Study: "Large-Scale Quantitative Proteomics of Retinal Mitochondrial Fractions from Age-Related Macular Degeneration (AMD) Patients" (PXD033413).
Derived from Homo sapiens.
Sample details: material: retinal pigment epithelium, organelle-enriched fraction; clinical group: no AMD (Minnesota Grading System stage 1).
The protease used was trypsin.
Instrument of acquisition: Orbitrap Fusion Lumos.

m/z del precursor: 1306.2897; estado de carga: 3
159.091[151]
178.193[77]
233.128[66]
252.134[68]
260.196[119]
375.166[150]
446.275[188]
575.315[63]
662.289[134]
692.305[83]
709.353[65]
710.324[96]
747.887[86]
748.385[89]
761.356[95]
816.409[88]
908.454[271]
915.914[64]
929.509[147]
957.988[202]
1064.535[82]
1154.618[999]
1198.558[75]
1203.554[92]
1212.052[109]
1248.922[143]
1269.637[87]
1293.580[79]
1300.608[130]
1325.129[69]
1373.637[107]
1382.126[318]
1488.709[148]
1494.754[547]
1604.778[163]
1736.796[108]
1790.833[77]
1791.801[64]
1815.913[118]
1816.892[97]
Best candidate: ATPYNYPVPVRDDGNMPDVPSHPQDPQGPSLEWLK, fairly high
Modifications: none; Formula: C175H258N46O55S; Backbone bonds with an ion: 12 of 34; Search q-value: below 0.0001; Source protein: NADH dehydrogenase [ubiquinone] 1 alpha subcomplex subunit 3 (NDUFA3, O95167); Protein positions: 48-82; Species: Homo sapiens; Measured neutral mass: 3915.847 Da
Ion assignments: {"159.091": "immonium W", "252.134": "b3-H2O", "260.196": "y2", "375.166": "internal PYN", "446.275": "y3", "575.315": "y4", "662.289": "internal PSHPQD", "692.305": "b6-H2O", "747.887": "y13^2", "748.385": "y13^2 13C", "816.409": "y14^2", "908.454": "y16^2", "929.509": "y8", "957.988": "y17^2", "1154.618": "y10", "1203.554": "b22-NH3^2", "1212.052": "b22^2", "1248.922": "y33^3", "1269.637": "y11", "1300.608": "parent-NH3^3", "1382.126": "b25^2", "1488.709": "b13", "1494.754": "y13", "1815.913": "y16"}